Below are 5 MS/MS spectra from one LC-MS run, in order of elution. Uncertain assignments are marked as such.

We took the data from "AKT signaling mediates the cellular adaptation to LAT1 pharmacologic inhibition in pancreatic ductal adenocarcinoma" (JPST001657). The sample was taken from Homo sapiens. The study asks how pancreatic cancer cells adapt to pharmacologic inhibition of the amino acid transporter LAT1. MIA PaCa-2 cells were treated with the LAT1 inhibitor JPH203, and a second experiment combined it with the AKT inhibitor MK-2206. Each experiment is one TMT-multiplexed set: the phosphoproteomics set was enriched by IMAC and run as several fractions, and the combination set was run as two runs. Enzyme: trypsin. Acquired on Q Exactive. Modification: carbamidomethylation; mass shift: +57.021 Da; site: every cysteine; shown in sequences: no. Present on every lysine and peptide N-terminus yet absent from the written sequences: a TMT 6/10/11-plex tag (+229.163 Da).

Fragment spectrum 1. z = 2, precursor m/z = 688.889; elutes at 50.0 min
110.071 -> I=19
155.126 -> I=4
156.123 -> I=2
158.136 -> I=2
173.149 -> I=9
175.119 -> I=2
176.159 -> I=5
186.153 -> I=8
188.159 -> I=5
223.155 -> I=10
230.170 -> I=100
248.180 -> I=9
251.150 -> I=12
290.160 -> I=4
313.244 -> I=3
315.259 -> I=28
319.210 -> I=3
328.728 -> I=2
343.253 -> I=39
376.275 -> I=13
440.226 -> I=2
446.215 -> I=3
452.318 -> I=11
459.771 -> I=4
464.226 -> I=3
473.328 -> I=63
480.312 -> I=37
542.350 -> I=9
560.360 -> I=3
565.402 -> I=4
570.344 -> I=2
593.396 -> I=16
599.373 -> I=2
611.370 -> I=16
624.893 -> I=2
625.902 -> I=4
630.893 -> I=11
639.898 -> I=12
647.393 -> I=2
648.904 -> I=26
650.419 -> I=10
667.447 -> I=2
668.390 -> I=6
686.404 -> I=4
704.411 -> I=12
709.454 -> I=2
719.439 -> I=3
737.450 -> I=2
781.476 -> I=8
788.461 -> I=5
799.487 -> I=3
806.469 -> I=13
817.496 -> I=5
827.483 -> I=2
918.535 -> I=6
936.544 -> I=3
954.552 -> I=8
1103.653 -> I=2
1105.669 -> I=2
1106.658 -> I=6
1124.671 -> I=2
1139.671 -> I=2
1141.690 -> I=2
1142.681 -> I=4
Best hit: IHLGSS[+79.9663]PK (good)
Mods: phosphorylation on S6
Protein's organism: Homo sapiens
Neutral mass: 1375.763 Da
Explained peaks:
110.071 -> I=19 "imm H"
155.126 -> I=4 "unassigned"
156.123 -> I=2 "unassigned"
158.136 -> I=2 "unassigned"
173.149 -> I=9 "unassigned"
175.119 -> I=2 "unassigned"
176.159 -> I=5 "unassigned"
186.153 -> I=8 "unassigned"
188.159 -> I=5 "unassigned"
223.155 -> I=10 "internal HL-CO"
230.170 -> I=100 "intact tag"
248.180 -> I=9 "unassigned"
251.150 -> I=12 "internal HL"
290.160 -> I=4 "unassigned"
313.244 -> I=3 "unassigned"
315.259 -> I=28 "a1"
319.210 -> I=3 "unassigned"
328.728 -> I=2 "unassigned"
343.253 -> I=39 "b1"
376.275 -> I=13 "y1"
440.226 -> I=2 "y6-H2O++"
446.215 -> I=3 "unassigned"
452.318 -> I=11 "a2"
459.771 -> I=4 "unassigned"
464.226 -> I=3 "unassigned"
473.328 -> I=63 "y2"
480.312 -> I=37 "b2"
542.350 -> I=9 "y3-H3PO4"
560.360 -> I=3 "unassigned"
565.402 -> I=4 "a3"
570.344 -> I=2 "unassigned"
593.396 -> I=16 "b3"
599.373 -> I=2 "unassigned"
611.370 -> I=16 "unassigned"
624.893 -> I=2 "unassigned"
625.902 -> I=4 "unassigned"
630.893 -> I=11 "unassigned"
639.898 -> I=12 "p-H3PO4++"
647.393 -> I=2 "unassigned"
648.904 -> I=26 "unassigned"
650.419 -> I=10 "b4"
667.447 -> I=2 "unassigned"
668.390 -> I=6 "unassigned"
686.404 -> I=4 "y5-H3PO4"
704.411 -> I=12 "unassigned"
709.454 -> I=2 "a5"
719.439 -> I=3 "b5-H2O"
737.450 -> I=2 "b5"
781.476 -> I=8 "unassigned"
788.461 -> I=5 "unassigned"
799.487 -> I=3 "y6-H3PO4"
806.469 -> I=13 "b6-H3PO4"
817.496 -> I=5 "unassigned"
827.483 -> I=2 "unassigned"
918.535 -> I=6 "unassigned"
936.544 -> I=3 "y7-H3PO4"
954.552 -> I=8 "unassigned"
1103.653 -> I=2 "unassigned"
1105.669 -> I=2 "unassigned"
1106.658 -> I=6 "unassigned"
1124.671 -> I=2 "unassigned"
1139.671 -> I=2 "unassigned"
1141.690 -> I=2 "unassigned"
1142.681 -> I=4 "unassigned"

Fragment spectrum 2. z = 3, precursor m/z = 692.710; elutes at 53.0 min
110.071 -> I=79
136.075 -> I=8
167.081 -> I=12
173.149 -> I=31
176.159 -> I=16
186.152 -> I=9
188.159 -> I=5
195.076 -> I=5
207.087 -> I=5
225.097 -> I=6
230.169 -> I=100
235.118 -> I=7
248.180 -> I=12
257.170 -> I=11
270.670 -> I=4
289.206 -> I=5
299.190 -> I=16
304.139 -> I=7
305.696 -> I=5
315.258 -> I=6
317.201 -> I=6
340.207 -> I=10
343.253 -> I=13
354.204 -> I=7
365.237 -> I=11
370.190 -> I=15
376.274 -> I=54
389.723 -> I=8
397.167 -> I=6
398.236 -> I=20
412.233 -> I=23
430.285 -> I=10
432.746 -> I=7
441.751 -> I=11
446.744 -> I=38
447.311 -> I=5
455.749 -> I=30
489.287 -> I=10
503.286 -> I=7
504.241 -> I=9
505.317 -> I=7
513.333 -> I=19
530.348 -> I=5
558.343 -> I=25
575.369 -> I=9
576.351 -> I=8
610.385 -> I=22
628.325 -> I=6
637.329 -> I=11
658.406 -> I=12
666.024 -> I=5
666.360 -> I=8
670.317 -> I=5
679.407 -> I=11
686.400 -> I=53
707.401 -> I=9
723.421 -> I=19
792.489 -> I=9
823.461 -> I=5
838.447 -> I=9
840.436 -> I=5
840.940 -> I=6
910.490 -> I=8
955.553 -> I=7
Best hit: ISQQHSIYIS[+79.9663]PHK (good)
Mods: phosphorylation on S10
Protein's organism: Homo sapiens
Neutral mass: 2075.108 Da
Explained peaks:
110.071 -> I=79 "imm H"
136.075 -> I=8 "imm Y"
167.081 -> I=12 "unassigned"
173.149 -> I=31 "unassigned"
176.159 -> I=16 "unassigned"
186.152 -> I=9 "unassigned"
188.159 -> I=5 "unassigned"
195.076 -> I=5 "unassigned"
207.087 -> I=5 "internal HS-H2O"
225.097 -> I=6 "internal HS"
230.169 -> I=100 "intact tag"
235.118 -> I=7 "internal PH"
248.180 -> I=12 "unassigned"
257.170 -> I=11 "y2++"
270.670 -> I=4 "unassigned"
289.206 -> I=5 "unassigned"
299.190 -> I=16 "unassigned"
304.139 -> I=7 "unassigned"
305.696 -> I=5 "y3++"
315.258 -> I=6 "a1"
317.201 -> I=6 "unassigned"
340.207 -> I=10 "y4-H3PO4++"
343.253 -> I=13 "b1"
354.204 -> I=7 "unassigned"
365.237 -> I=11 "unassigned"
370.190 -> I=15 "unassigned"
376.274 -> I=54 "y1"
389.723 -> I=8 "unassigned"
397.167 -> I=6 "unassigned"
398.236 -> I=20 "unassigned"
412.233 -> I=23 "b5++"
430.285 -> I=10 "b2"
432.746 -> I=7 "unassigned"
441.751 -> I=11 "unassigned"
446.744 -> I=38 "b6-H2O++"
447.311 -> I=5 "unassigned"
455.749 -> I=30 "b6++"
489.287 -> I=10 "unassigned"
503.286 -> I=7 "b7-H2O++"
504.241 -> I=9 "unassigned"
505.317 -> I=7 "unassigned"
513.333 -> I=19 "y2"
530.348 -> I=5 "a3"
558.343 -> I=25 "b3"
575.369 -> I=9 "unassigned"
576.351 -> I=8 "unassigned"
610.385 -> I=22 "y3"
628.325 -> I=6 "unassigned"
637.329 -> I=11 "unassigned"
658.406 -> I=12 "a4"
666.024 -> I=5 "unassigned"
666.360 -> I=8 "unassigned"
670.317 -> I=5 "unassigned"
679.407 -> I=11 "y4-H3PO4"
686.400 -> I=53 "b4"
707.401 -> I=9 "unassigned"
723.421 -> I=19 "unassigned"
792.489 -> I=9 "y5-H3PO4"
823.461 -> I=5 "b5"
838.447 -> I=9 "unassigned"
840.436 -> I=5 "unassigned"
840.940 -> I=6 "unassigned"
910.490 -> I=8 "b6"
955.553 -> I=7 "y6-H3PO4"

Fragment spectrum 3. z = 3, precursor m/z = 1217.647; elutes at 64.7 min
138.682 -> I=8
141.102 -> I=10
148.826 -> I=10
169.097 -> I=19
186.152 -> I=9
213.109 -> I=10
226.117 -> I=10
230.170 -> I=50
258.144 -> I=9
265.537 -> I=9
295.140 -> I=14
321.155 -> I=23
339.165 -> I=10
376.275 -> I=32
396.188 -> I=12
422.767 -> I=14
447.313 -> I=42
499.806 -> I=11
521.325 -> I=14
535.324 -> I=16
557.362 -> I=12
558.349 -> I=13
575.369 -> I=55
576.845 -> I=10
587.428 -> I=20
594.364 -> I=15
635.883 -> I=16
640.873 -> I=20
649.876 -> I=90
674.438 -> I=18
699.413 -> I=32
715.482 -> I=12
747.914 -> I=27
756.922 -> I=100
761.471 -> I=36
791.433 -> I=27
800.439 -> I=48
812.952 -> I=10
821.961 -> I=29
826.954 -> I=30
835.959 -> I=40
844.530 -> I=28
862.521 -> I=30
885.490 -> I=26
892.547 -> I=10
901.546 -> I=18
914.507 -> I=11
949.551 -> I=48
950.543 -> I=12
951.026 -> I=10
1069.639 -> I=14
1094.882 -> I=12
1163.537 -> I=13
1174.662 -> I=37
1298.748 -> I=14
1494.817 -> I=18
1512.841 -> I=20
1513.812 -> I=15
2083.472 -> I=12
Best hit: KQEGPATQVDSAVGTLPATS[+79.9663]PQSTSVQAK (fair) / KQEGPATQVDSAVGT[+79.9663]LPATSPQSTSVQAK (speculative) / KQEGPATQVDSAVGTLPAT[+79.9663]SPQSTSVQAK (speculative)
Protein's organism: Homo sapiens
Neutral mass: 3649.919 Da
Explained peaks, assuming the first:
138.682 -> I=8 "unassigned"
141.102 -> I=10 "internal PA-CO"
148.826 -> I=10 "unassigned"
169.097 -> I=19 "internal PA"
186.152 -> I=9 "unassigned"
213.109 -> I=10 "unassigned"
226.117 -> I=10 "internal PQ"
230.170 -> I=50 "intact tag"
258.144 -> I=9 "internal SAV"
265.537 -> I=9 "unassigned"
295.140 -> I=14 "unassigned"
321.155 -> I=23 "unassigned"
339.165 -> I=10 "unassigned"
376.275 -> I=32 "y1"
396.188 -> I=12 "unassigned"
422.767 -> I=14 "b3++"
447.313 -> I=42 "y2"
499.806 -> I=11 "b5++"
521.325 -> I=14 "unassigned"
535.324 -> I=16 "b6++"
557.362 -> I=12 "y3-H2O"
558.349 -> I=13 "y3-NH3"
575.369 -> I=55 "y3"
576.845 -> I=10 "b7-H2O++"
587.428 -> I=20 "b1"
594.364 -> I=15 "unassigned"
635.883 -> I=16 "unassigned"
640.873 -> I=20 "b8-H2O++"
649.876 -> I=90 "b8++"
674.438 -> I=18 "y4"
699.413 -> I=32 "b9++"
715.482 -> I=12 "b2"
747.914 -> I=27 "b10-H2O++"
756.922 -> I=100 "b10++"
761.471 -> I=36 "y5"
791.433 -> I=27 "b11-H2O++"
800.439 -> I=48 "b11++"
812.952 -> I=10 "unassigned"
821.961 -> I=29 "unassigned"
826.954 -> I=30 "b12-H2O++"
835.959 -> I=40 "b12++"
844.530 -> I=28 "b3"
862.521 -> I=30 "y6"
885.490 -> I=26 "b13++"
892.547 -> I=10 "unassigned"
901.546 -> I=18 "b4"
914.507 -> I=11 "unassigned"
949.551 -> I=48 "y7"
950.543 -> I=12 "unassigned"
951.026 -> I=10 "unassigned"
1069.639 -> I=14 "b6"
1094.882 -> I=12 "unassigned"
1163.537 -> I=13 "unassigned"
1174.662 -> I=37 "y9"
1298.748 -> I=14 "b8"
1494.817 -> I=18 "b10-H2O"
1512.841 -> I=20 "b10"
1513.812 -> I=15 "unassigned"
2083.472 -> I=12 "unassigned"

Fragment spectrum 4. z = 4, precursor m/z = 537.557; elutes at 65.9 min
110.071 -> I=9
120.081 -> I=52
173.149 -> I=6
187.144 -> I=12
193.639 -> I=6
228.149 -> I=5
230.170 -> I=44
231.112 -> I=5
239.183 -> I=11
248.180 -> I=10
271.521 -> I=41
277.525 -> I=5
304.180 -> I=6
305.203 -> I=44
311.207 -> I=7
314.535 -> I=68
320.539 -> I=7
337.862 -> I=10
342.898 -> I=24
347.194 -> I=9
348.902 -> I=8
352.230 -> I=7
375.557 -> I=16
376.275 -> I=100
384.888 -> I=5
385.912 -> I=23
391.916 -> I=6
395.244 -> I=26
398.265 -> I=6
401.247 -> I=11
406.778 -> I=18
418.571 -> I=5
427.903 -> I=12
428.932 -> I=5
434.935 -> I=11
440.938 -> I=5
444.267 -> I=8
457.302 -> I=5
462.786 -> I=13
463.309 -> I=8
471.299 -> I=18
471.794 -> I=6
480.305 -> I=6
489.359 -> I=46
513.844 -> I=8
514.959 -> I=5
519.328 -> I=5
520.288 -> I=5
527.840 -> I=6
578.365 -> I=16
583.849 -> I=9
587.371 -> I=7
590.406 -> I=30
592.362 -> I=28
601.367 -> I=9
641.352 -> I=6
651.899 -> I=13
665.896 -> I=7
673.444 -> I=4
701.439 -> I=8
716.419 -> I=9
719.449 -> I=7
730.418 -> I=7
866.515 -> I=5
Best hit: RKS[+79.9663]ELEFETLK (firm)
Mods: phosphorylation on S3
Protein's organism: Homo sapiens
Neutral mass: 2146.199 Da
Explained peaks:
110.071 -> I=9 "unassigned"
120.081 -> I=52 "imm F"
173.149 -> I=6 "unassigned"
187.144 -> I=12 "unassigned"
193.639 -> I=6 "b1++"
228.149 -> I=5 "unassigned"
230.170 -> I=44 "intact tag"
231.112 -> I=5 "unassigned"
239.183 -> I=11 "unassigned"
248.180 -> I=10 "unassigned"
271.521 -> I=41 "unassigned"
277.525 -> I=5 "unassigned"
304.180 -> I=6 "b3+++"
305.203 -> I=44 "unassigned"
311.207 -> I=7 "unassigned"
314.535 -> I=68 "unassigned"
320.539 -> I=7 "unassigned"
337.862 -> I=10 "unassigned"
342.898 -> I=24 "unassigned"
347.194 -> I=9 "b4+++"
348.902 -> I=8 "unassigned"
352.230 -> I=7 "unassigned"
375.557 -> I=16 "unassigned"
376.275 -> I=100 "y1"
384.888 -> I=5 "b5+++"
385.912 -> I=23 "unassigned"
391.916 -> I=6 "unassigned"
395.244 -> I=26 "unassigned"
398.265 -> I=6 "unassigned"
401.247 -> I=11 "unassigned"
406.778 -> I=18 "b3-H3PO4++"
418.571 -> I=5 "unassigned"
427.903 -> I=12 "b6+++"
428.932 -> I=5 "unassigned"
434.935 -> I=11 "unassigned"
440.938 -> I=5 "unassigned"
444.267 -> I=8 "unassigned"
457.302 -> I=5 "unassigned"
462.786 -> I=13 "unassigned"
463.309 -> I=8 "unassigned"
471.299 -> I=18 "b4-H3PO4++"
471.794 -> I=6 "unassigned"
480.305 -> I=6 "unassigned"
489.359 -> I=46 "y2"
513.844 -> I=8 "unassigned"
514.959 -> I=5 "unassigned"
519.328 -> I=5 "unassigned"
520.288 -> I=5 "b4++"
527.840 -> I=6 "b5-H3PO4++"
578.365 -> I=16 "unassigned"
583.849 -> I=9 "unassigned"
587.371 -> I=7 "unassigned"
590.406 -> I=30 "y3"
592.362 -> I=28 "b6-H3PO4++"
601.367 -> I=9 "unassigned"
641.352 -> I=6 "b6++"
651.899 -> I=13 "unassigned"
665.896 -> I=7 "b7-H3PO4++"
673.444 -> I=4 "unassigned"
701.439 -> I=8 "y4-H2O"
716.419 -> I=9 "unassigned"
719.449 -> I=7 "y4"
730.418 -> I=7 "b8-H3PO4++"
866.515 -> I=5 "y5"

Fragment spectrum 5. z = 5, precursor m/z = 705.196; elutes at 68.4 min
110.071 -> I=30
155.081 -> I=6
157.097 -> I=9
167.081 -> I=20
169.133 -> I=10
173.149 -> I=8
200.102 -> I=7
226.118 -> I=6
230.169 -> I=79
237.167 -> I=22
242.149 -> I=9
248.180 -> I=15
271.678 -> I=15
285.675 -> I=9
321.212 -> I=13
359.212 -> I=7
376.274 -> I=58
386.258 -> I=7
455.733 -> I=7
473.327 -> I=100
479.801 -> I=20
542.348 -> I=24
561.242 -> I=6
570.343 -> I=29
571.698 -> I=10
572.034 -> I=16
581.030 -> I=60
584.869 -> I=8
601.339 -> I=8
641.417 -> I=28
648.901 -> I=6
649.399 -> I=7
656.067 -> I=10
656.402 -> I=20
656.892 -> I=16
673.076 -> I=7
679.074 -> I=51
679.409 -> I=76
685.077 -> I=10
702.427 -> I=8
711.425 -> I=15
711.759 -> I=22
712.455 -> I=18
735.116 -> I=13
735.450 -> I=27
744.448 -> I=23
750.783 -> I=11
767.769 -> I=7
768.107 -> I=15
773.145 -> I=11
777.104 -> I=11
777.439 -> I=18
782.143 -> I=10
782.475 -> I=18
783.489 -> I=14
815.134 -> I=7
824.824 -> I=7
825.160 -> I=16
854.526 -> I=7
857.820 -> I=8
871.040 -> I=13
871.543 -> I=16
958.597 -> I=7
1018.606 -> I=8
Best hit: ELEKPIQSKPQS[+79.9663]PVIQAAAVS[+79.9663]PK (firm)
Mods: phosphorylation on S12 and phosphorylation on S21
Protein's organism: Homo sapiens
Neutral mass: 3520.944 Da
Explained peaks:
110.071 -> I=30 "unassigned"
155.081 -> I=6 "unassigned"
157.097 -> I=9 "unassigned"
167.081 -> I=20 "unassigned"
169.133 -> I=10 "unassigned"
173.149 -> I=8 "unassigned"
200.102 -> I=7 "unassigned"
226.118 -> I=6 "unassigned"
230.169 -> I=79 "intact tag"
237.167 -> I=22 "y2++"
242.149 -> I=9 "internal AAV"
248.180 -> I=15 "unassigned"
271.678 -> I=15 "y3-H3PO4++"
285.675 -> I=9 "unassigned"
321.212 -> I=13 "y4-H3PO4++"
359.212 -> I=7 "b1"
376.274 -> I=58 "y1"
386.258 -> I=7 "unassigned"
455.733 -> I=7 "unassigned"
473.327 -> I=100 "y2"
479.801 -> I=20 "b4++"
542.348 -> I=24 "y3-H3PO4"
561.242 -> I=6 "unassigned"
570.343 -> I=29 "unassigned"
571.698 -> I=10 "unassigned"
572.034 -> I=16 "unassigned"
581.030 -> I=60 "b9+++"
584.869 -> I=8 "b6++"
601.339 -> I=8 "b3"
641.417 -> I=28 "y4-H3PO4"
648.901 -> I=6 "b7++"
649.399 -> I=7 "b7++ isotope"
656.067 -> I=10 "b11+++"
656.402 -> I=20 "b11+++ isotope"
656.892 -> I=16 "unassigned"
673.076 -> I=7 "unassigned"
679.074 -> I=51 "unassigned"
679.409 -> I=76 "unassigned"
685.077 -> I=10 "unassigned"
702.427 -> I=8 "unassigned"
711.425 -> I=15 "unassigned"
711.759 -> I=22 "unassigned"
712.455 -> I=18 "y5-H3PO4"
735.116 -> I=13 "unassigned"
735.450 -> I=27 "unassigned"
744.448 -> I=23 "unassigned"
750.783 -> I=11 "unassigned"
767.769 -> I=7 "unassigned"
768.107 -> I=15 "unassigned"
773.145 -> I=11 "unassigned"
777.104 -> I=11 "b14+++"
777.439 -> I=18 "b14+++ isotope"
782.143 -> I=10 "unassigned"
782.475 -> I=18 "unassigned"
783.489 -> I=14 "y6-H3PO4"
815.134 -> I=7 "unassigned"
824.824 -> I=7 "unassigned"
825.160 -> I=16 "unassigned"
854.526 -> I=7 "y7-H3PO4"
857.820 -> I=8 "unassigned"
871.040 -> I=13 "b9++"
871.543 -> I=16 "b9++ isotope"
958.597 -> I=7 "b4"
1018.606 -> I=8 "unassigned"